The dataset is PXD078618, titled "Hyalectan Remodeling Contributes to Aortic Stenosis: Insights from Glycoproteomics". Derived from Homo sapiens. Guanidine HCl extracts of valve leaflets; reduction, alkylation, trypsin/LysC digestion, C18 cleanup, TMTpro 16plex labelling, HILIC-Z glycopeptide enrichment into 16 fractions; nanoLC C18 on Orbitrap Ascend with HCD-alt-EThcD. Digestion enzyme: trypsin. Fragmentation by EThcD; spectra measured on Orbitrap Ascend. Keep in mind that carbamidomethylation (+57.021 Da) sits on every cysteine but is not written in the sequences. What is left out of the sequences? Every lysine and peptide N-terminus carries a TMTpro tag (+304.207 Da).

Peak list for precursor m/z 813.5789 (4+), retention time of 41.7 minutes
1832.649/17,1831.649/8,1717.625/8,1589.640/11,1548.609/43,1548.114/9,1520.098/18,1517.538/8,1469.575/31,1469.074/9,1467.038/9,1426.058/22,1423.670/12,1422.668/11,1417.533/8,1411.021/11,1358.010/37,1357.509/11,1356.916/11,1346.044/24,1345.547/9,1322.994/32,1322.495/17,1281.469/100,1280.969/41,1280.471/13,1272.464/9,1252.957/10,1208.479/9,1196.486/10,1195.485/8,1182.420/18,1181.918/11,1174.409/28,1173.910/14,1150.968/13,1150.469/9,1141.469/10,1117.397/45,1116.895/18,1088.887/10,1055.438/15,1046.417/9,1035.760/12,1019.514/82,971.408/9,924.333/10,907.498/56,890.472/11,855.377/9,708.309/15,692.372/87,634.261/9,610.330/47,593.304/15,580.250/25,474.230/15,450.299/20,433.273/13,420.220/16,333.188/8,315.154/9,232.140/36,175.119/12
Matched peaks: y1 (175.119) | y2 (232.140) | y3 (333.188) | y4 (420.220) | b1 (433.273) | c1 (450.299) | y5 (580.250) | b2 (593.304) | c2 (610.330) | b3 (692.372) | y6 (708.309) | y7 (855.377) | b5 (890.472) | c5 (907.498) | b6 (1019.514) | y19²⁺ (1116.895) | y19²⁺ iso1 (1117.397) | y10 (1141.469) | z22²⁺ (1272.464) | y22²⁺ (1280.471) | c9 (1422.668) | c9 iso1 (1423.670) | z16+H (1831.649) | z16+H iso1 (1832.649)
Candidates, best first:
* QCVPTEPCEDAEDDCGNDFQCSTGR 0.99
Modifications: only the fixed ones; Precursor mass error: -0.1 ppm; Bond coverage: 14 of 24; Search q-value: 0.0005; Protein match: Complement component C9 (C9, P02748); Neutral mass: 3250.286 Da